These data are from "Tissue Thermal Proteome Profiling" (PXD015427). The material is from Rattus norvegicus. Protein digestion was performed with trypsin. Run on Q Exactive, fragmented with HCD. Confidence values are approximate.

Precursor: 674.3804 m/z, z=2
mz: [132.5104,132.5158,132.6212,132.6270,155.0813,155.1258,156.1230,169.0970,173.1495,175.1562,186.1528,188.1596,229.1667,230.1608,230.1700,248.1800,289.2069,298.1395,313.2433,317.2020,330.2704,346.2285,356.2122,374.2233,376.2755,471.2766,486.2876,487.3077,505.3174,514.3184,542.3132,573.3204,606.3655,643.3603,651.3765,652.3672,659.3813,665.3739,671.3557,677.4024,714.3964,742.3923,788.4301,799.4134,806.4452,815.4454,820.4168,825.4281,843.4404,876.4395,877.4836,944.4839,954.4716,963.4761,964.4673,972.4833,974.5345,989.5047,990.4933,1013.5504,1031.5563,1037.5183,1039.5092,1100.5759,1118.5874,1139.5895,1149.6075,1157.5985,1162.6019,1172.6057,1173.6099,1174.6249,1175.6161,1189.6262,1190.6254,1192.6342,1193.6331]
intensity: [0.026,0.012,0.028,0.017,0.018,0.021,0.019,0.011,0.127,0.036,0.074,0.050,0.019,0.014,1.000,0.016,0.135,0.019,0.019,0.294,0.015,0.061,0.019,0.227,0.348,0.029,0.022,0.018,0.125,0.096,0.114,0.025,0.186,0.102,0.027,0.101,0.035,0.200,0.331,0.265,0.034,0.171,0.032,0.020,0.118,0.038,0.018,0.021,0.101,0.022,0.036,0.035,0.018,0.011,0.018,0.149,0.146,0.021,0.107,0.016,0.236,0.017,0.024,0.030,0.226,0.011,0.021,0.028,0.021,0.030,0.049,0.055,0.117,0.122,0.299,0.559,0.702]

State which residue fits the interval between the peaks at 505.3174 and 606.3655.
A residue mass of 101.0477, that of threonine (T), matches the observed gap of 101.0481.

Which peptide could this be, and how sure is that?
[+229.1629]-SGPAEATEK[+229.1629], probability 99%

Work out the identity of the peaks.
376.2755 y_1
505.3174 y_2
606.3655 y_3
677.4024 y_4
806.4452 y_5
877.4836 y_6
974.5345 y_7
1031.5563 y_8
317.2020 b_1
374.2233 b_2
471.2766 b_3
542.3132 b_4
671.3557 b_5
742.3923 b_6
843.4404 b_7
972.4833 b_8
487.3077 y_2-H2O
788.4301 y_5-H2O
1013.5504 y_8-H2O
356.2122 b_2-H2O
825.4281 b_7-H2O
954.4716 b_8-H2O
289.2069 a_1
346.2285 a_2
514.3184 a_4
643.3603 a_5
714.3964 a_6
815.4454 a_7
944.4839 a_8
665.3739 precursor-H2O 2+
155.0813 internal GP
169.0970 internal PA
298.1395 internal PAE
230.1700 whole tag

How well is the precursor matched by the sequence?
We calculate m/z 674.3796, so the error is +1.1 ppm.

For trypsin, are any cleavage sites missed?
The peptide contains none.

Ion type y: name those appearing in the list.
y1, y2, y3, y4, y5, y6, y7 and y8.